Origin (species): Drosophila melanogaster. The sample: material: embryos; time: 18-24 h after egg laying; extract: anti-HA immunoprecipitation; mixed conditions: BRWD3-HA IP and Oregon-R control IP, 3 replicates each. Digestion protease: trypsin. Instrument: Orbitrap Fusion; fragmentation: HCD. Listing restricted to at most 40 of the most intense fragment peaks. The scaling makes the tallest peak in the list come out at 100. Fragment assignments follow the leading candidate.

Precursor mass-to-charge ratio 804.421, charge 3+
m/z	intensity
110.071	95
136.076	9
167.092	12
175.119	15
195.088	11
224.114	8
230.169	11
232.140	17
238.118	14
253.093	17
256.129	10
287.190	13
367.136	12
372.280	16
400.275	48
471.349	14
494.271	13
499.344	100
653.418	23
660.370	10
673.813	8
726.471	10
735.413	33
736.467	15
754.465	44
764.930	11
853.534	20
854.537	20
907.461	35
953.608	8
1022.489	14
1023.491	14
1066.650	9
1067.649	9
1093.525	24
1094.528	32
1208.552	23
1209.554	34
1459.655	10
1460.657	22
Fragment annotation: 175.119 y1, 232.140 y2, 494.271 y4, 735.413 y6, 907.461 y8, 1022.489 y9, 1093.525 y10, 1208.552 y11, 1459.655 y14, 287.190 b1, 400.275 b2, 499.344 b3, 653.418 b5, 754.465 b6, 853.534 b7, 1066.650 b10, 372.280 a2, 471.349 a3, 726.471 a6, 167.092 int GH-CO, 195.088 int GH, 238.118 int PGT-H2O, 253.093 int HD, 256.129 int PGT, 367.136 int GGHD, 110.071 imm. H, 136.076 imm. Y, 230.169 whole tag, 854.537 b7 isotope, 1023.491 y9 isotope, 1067.649 b10 isotope, 1094.528 y10 isotope, 1209.554 y11 isotope
Call: [TMT6plex]-GIVPGTVVGGHDADGDQIYVGR (99%)
Modifications: a TMT 6/10/11-plex tag on the N-terminus | Molecular formula: C102[13C]4H168N29[15N]O34 | Theoretical neutral mass: 2410.2444 Da | Protein match: RE03883p (Dmel\CG13321, Q7JZZ3) | Measured neutral mass: 2410.241 Da | Order not shown by the fragments: P4-G5, G15-D16, Q17-I18, Y19-V20